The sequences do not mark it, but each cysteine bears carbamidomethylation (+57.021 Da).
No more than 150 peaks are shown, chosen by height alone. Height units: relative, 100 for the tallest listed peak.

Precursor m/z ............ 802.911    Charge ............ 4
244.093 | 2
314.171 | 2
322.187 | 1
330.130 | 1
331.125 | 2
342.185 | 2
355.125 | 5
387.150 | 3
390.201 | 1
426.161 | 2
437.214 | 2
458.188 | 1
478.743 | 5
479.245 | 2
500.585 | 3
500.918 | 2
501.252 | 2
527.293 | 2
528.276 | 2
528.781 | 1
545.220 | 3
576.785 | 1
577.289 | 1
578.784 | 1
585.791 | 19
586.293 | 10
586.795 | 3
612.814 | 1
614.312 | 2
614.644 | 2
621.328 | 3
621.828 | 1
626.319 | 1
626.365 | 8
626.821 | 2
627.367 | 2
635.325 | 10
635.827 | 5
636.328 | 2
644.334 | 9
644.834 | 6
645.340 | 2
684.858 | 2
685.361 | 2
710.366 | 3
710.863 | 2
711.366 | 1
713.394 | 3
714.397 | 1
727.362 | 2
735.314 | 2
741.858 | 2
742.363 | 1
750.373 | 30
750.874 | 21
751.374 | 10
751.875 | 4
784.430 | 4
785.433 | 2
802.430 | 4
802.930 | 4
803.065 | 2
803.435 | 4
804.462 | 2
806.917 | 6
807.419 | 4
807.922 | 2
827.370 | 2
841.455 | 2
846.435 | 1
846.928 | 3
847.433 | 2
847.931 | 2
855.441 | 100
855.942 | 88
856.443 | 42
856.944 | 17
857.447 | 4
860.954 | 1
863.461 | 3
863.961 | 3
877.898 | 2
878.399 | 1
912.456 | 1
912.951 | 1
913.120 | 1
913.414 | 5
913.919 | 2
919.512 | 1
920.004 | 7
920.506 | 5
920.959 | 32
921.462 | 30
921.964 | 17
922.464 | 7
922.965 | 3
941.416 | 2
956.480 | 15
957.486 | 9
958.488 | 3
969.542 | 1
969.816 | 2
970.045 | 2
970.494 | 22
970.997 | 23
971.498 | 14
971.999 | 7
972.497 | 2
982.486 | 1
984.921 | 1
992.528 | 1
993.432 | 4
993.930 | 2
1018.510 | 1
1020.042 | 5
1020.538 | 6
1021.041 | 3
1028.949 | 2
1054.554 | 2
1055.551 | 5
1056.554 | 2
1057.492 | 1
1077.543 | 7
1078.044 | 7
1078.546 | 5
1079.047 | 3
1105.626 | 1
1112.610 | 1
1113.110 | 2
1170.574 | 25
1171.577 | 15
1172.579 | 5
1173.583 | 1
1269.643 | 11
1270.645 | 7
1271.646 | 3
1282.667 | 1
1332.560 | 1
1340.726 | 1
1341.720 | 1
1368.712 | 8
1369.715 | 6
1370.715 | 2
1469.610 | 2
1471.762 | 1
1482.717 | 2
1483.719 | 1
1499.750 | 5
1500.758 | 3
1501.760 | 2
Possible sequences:
1) IRQEVSAGDVDVVMPIPDSSRPAAMQVANR (0.90)
PTMs: none; Explained intensity: 85%; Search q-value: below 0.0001; Order not shown by the fragments: I1-E4, P17-D18, S19-R30
Fragment ions: y12++ 644.33, y14+++ 500.59, y15++ 806.92, y17++ 920.96, y17+++ 614.31, y18++ 970.49, y20++ 1077.54, b4 527.29, b5 626.37, b6 713.39, b7 784.43, b8 841.46, b9 956.48, b9++ 478.74, b10 1055.55, b10++ 528.28, b11 1170.57, b11++ 585.79, b12 1269.64, b12++ 635.33, b13 1368.71, b13++ 684.86, b14 1499.75, b14++ 750.37, b16++ 855.44, y17-NH3++ 912.46, b11-H2O++ 576.79, b12-H2O++ 626.32, b14-NH3 1482.72, b14-NH3++ 741.86, b16-H2O++ 846.44, b16-NH3++ 846.93, a13 1340.73, a14 1471.76, internal AGD 244.09, internal VDV 314.17, internal DVD 330.13, internal SAGD 331.13, internal MPI 342.19, internal GDVD 387.15, b9++ iso1 479.25, y14+++ iso1 500.92, y14+++ iso2 501.25, b10++ iso1 528.78, b11-H2O++ iso1 577.29, b11++ iso1 586.29, b11++ iso2 586.80, y17+++ iso1 614.64, b5 iso1 627.37, b12++ iso1 635.83, b12++ iso2 636.33, y12++ iso1 644.83, y12++ iso2 645.34, b13++ iso1 685.36, b6 iso1 714.40, b14-NH3++ iso1 742.36, b14++ iso1 750.87, b14++ iso2 751.37, b14++ iso3 751.88, b7 iso1 785.43, y15++ iso1 807.42, y15++ iso2 807.92, b16-NH3++ iso1 847.43, b16-NH3++ iso2 847.93, b16++ iso1 855.94, b16++ iso2 856.44, b16++ iso3 856.94, y17-NH3++ iso1 912.95, y17++ iso1 921.46, y17++ iso2 921.96, y17++ iso3 922.46, b9 iso1 957.49, b9 iso2 958.49, y18++ iso1 971.00, y18++ iso2 971.50, y18++ iso3 972.00, b10 iso1 1056.55, y20++ iso1 1078.04, y20++ iso2 1078.55, y20++ iso3 1079.05, b11 iso1 1171.58, b11 iso2 1172.58, b11 iso3 1173.58, b12 iso1 1270.65, b12 iso2 1271.65, a13 iso1 1341.72, b13 iso1 1369.72, b13 iso2 1370.72, b14-NH3 iso1 1483.72, b14 iso1 1500.76, b14 iso2 1501.76

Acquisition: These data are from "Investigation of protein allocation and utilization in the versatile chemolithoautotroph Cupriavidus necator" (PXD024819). Material from Cupriavidus necator H16 was analysed. Sample details: strain: H16 (DSM 428); genome: GCA_000009285.2; material: whole cells; setting: chemostat steady state; medium: minimal medium, ammonium limitation (fructose carbon source); dilution rate: 0.20 per hour. The proteins were cleaved with trypsin. Mass spectrometer Q Exactive HF, fragmentation HCD.